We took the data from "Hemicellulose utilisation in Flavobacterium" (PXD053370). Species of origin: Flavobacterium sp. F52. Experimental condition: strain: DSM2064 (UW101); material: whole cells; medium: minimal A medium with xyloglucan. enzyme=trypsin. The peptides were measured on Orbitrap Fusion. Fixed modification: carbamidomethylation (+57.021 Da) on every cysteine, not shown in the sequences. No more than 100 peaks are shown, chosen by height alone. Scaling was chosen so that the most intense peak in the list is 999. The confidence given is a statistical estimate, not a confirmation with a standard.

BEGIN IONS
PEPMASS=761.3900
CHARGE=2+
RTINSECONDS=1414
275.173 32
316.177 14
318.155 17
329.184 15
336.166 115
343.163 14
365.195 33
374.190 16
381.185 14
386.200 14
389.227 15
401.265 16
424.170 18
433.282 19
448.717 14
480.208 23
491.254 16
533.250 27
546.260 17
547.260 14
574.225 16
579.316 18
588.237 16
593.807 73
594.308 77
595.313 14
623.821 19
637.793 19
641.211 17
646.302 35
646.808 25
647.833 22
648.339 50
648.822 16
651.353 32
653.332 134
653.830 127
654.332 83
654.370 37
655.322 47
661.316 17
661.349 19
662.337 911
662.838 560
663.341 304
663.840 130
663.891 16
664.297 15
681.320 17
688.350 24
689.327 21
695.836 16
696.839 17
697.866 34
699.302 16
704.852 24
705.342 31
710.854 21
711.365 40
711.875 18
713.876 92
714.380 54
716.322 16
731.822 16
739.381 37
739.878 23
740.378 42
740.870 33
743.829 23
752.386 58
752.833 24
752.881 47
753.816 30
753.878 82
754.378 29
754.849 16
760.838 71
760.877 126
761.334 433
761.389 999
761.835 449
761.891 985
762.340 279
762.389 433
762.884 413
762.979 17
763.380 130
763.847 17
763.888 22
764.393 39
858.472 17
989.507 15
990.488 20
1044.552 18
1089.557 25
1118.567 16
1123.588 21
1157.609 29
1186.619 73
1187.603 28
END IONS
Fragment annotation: 275.17 y2, 533.25 y4, 664.30 y5, 990.49 y8, 1089.56 y9, 1186.62 y10, 593.81 y10++, 662.34 y11++, 710.85 y12++, 336.17 b3, 316.18 b6++, 858.47 b8, 989.51 b9, 1118.57 b10, 688.35 b12++, 386.20 y3-H2O, 653.33 y11-H2O++, 318.16 b3-H2O, 752.39 prec-H2O++, 761.39 prec++, 594.31 y10++ isotope, 653.83 y11-H2O++ isotope, 654.33 y11-H2O++ 2nd isotope, 662.84 y11++ isotope, 663.34 y11++ 2nd isotope, 663.84 y11++ 3rd isotope, 761.89 prec++ isotope, 762.39 prec++ 2nd isotope
Suggested sequence: TPHPVVNLMEEQK (99%)
Chemical formula: C66H108N18O21S
Calculated mass: 1520.7657 Da
Precursor error: -0.2 ppm
Bond coverage: 11 of 12
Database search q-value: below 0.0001
Neutral mass: 1520.765 Da
Stretches of unproven order: N7-L8